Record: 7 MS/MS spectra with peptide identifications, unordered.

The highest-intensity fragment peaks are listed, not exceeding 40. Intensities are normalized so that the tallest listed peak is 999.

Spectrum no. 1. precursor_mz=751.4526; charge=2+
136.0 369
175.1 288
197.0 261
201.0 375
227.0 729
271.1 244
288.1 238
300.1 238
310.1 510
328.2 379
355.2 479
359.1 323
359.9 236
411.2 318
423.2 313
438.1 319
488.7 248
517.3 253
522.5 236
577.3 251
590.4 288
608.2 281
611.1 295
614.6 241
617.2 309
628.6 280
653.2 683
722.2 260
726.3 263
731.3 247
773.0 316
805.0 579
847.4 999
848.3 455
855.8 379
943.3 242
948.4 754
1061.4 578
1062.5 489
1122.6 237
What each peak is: y1 +R 175.1 | y2 +I 288.1 | y7 847.4 | y8 +T 948.4 | y9 +L 1061.4 | b2 +LL 227.0 | b3 +T 328.2 | y2-17 271.1 | y9-18(2+) 522.5 | b3-18 310.1 | b4-18 423.2 | a3 300.1 | Imm-Y 136.0 | y7 isotope 848.3 | y9 isotope 1062.5
Peptide matches:
  LLTILTPEYGLIR, 0.99
Intensity explained: 46% | Cleavages seen: 7 of 12 | Residues the ladder does not order: P7-L11

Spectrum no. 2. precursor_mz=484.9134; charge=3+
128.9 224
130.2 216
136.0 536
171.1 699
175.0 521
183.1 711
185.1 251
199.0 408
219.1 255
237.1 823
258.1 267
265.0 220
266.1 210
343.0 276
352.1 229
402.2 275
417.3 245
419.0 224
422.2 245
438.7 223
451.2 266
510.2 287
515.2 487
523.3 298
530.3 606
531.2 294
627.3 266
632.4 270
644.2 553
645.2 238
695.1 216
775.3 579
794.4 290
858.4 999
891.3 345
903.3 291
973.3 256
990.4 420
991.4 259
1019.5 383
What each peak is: y1 +R 175.0 | y3 +QV 402.2 | y4 +Q 530.3 | y5 +N 644.2 | y6 +M 775.3 | y7 +Q 903.3 | y8 +S 990.4 | b2 +VV 199.0 | y5-17 627.3 | y8-17 973.3 | a2 171.1 | Imm-Y 136.0 | y5 isotope 645.2 | y8 isotope 991.4
Peptide matches:
  VVTYSQMNQQVR, 0.99
Intensity explained: 40% | Cleavages seen: 8 of 11 | Residues the ladder does not order: T3-Y4, Q10-V11

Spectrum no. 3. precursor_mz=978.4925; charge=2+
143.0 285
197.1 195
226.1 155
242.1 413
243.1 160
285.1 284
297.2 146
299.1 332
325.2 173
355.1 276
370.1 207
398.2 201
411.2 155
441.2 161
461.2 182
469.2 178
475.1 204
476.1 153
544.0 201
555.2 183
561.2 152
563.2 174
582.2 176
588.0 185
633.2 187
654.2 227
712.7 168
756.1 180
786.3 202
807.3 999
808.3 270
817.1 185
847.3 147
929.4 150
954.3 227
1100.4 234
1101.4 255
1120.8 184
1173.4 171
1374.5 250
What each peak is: y5 563.2 | y7 +PF 807.3 | y8 +F 954.3 | y9 +F 1101.4 | y12 +SDA 1374.5 | b3 +AIG 242.1 | b4 +G 299.1 | b5 +V 398.2 | b7 +LA 582.2 | a5 370.1 | y7 isotope 808.3
Peptide matches:
  AIGGVLASDAFFPFDDSVK, 0.90
Intensity explained: 39% | Cleavages seen: 8 of 18 | Residues the ladder does not order: A1-G3, L6-A7, S8-A10, P13-F14, D15-K19

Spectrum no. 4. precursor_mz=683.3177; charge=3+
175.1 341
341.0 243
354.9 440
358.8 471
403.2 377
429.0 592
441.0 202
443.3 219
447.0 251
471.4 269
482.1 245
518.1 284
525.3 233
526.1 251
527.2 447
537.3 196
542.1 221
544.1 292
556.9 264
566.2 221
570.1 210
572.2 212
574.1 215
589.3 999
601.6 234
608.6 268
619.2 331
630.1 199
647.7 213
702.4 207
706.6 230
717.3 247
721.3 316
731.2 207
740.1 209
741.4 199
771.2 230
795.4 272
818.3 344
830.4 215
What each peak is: y1 +R 175.1 | y3 +LD 403.2 | y4 +D 518.1 | y5 +A 589.3 | y6 +Q 717.3 | y7 +T 818.3 | b7 731.2 | b8 +V 830.4 | y5-17 572.2 | b14-18(2+) 721.3
Peptide matches:
  LTGNQC[+57.0215]GVVDGETQADLDR, 0.90
Intensity explained: 30% | Cleavages seen: 8 of 18 | Residues the ladder does not order: L1-G7, V9-E12, L17-D18

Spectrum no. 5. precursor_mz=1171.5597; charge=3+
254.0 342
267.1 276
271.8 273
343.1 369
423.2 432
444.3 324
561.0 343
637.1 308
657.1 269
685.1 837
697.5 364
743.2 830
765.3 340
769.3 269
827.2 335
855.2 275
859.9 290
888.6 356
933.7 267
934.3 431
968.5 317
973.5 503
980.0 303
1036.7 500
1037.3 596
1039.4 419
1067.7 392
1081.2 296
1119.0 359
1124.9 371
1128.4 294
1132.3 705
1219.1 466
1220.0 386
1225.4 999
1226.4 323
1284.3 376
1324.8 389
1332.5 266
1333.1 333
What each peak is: y3 +FTR 423.2 | y7 827.2 | y9 +PI 1037.3 | y11 +ST 1225.4 | y22(2+) 1219.1 | y23(3+) +Q 855.2 | y24(2+) +V 1332.5 | y24(3+) 888.6 | y30(3+) 1081.2 | b2 +[+42.0106]-TQ 271.8 | b3 +A 343.1 | b7-18 685.1 | y11 isotope 1226.4
Peptide matches:
  [+42.0106]-TQATDSGFVQPYKGDPFVGHLSTPISDSDFTR, 0.90
Intensity explained: 36% | Cleavages seen: 9 of 31 | Residues the ladder does not order: T1-Q2, T4-F8, P11-L21, S22-T23, P24-I25, S26-D29, F30-R32

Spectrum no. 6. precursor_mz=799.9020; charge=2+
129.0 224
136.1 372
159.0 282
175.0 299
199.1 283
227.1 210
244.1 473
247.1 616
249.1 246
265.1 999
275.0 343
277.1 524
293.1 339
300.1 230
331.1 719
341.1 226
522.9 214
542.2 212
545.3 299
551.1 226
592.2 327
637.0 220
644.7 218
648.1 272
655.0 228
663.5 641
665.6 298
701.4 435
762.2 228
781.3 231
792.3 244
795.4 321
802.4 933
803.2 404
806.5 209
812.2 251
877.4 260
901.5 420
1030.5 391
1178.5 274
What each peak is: y2 +PK 244.1 | y3 +S 331.1 | y5 +TI 545.3 | y7 +GV 701.4 | y8 +T 802.4 | y9 +V 901.5 | y10 +E 1030.5 | b2 +EY 293.1 | y1-18 129.0 | y2-17 227.1 | y12-18(2+) 644.7 | b2-18 275.0 | b4-18 551.1 | a2 265.1 | Imm-Y 136.1 | y8 isotope 803.2
Peptide matches:
  EYEFEVTGVTISPK, 0.99
Intensity explained: 50% | Cleavages seen: 8 of 13 | Residues the ladder does not order: E1-Y2, E3-F4, G8-V9, T10-I11, P13-K14

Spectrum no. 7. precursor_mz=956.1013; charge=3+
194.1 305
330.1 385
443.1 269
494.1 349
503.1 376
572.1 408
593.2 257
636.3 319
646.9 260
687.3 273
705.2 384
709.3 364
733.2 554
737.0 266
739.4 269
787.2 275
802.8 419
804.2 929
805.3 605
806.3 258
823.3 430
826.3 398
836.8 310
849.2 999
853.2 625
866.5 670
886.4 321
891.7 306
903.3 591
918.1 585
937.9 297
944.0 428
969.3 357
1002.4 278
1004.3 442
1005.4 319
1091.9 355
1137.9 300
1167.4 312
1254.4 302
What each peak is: y4 503.1 | y6 +DD 733.2 | y7 +A 804.2 | y8 +V 903.3 | y9 +T 1004.3 | y10 +Y 1167.4 | y11 +S 1254.4 | y7-17 787.2 | y8-18(2+) 443.1 | b3-18 330.1 | y7 isotope 805.3 | y9 isotope 1005.4
Peptide matches:
  VTFTPETDFDGTSTISYTVADDNNQK, 0.90
Intensity explained: 33% | Cleavages seen: 7 of 25 | Residues the ladder does not order: V1-I15, N23-K26

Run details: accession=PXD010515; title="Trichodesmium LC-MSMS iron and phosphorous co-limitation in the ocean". The sample originates from Trichodesmium erythraeum IMS101. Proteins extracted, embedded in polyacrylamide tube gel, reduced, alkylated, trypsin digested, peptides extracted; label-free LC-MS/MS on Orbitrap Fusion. Protein cleavage by trypsin. Tandem mass spectra were obtained on Orbitrap Fusion. Fragment tolerance: 0.5 m/z.